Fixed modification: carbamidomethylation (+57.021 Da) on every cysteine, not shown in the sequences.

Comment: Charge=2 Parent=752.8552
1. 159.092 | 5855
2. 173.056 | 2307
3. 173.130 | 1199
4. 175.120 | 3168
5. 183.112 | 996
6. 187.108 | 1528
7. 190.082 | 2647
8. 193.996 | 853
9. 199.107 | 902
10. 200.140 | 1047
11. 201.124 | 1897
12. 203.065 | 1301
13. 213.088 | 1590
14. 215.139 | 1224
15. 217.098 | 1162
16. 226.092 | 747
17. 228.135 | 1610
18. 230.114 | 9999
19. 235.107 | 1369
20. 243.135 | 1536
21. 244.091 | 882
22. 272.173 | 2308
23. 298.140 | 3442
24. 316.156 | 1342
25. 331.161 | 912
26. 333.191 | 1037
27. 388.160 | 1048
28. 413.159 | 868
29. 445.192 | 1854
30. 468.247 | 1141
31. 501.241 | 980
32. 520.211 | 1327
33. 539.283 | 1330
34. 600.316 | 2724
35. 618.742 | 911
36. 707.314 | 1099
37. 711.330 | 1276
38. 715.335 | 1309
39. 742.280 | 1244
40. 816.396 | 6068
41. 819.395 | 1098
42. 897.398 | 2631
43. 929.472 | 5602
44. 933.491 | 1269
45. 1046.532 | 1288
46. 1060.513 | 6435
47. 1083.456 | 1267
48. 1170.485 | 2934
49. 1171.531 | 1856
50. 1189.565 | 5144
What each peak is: 175.120 y1+ +R | 501.241 y3+ +YY | 600.316 y4+ +V | 715.335 y5+ +D | 816.396 y6+ +T | 929.472 y7+ +I | 1060.513 y8+ +M | 1189.565 y9+ +E | 203.065 b2+ +DS | 316.156 b3+ +I | 445.192 b4+ +E | 1171.531 y9-H2O+ | 298.140 b3-H2O+
Leading candidate: DSIEMITDVYYR, 99%
Modifications: none | Error: +2.9 ppm | Bond coverage: 9 of 11 | Stretches of unproven order: D1-S2

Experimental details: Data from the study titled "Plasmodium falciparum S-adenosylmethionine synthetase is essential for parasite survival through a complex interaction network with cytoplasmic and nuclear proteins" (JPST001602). Recorded for this sample: organism: Plasmodium falciparum; strain: NF54; extract: streptavidin pull-down of biotinylated proteins; method: nanoLC-MS/MS Orbitrap Exploris 480 DDA positive mode. The peptides result from digestion with trypsin. Tandem mass spectra were obtained by HCD.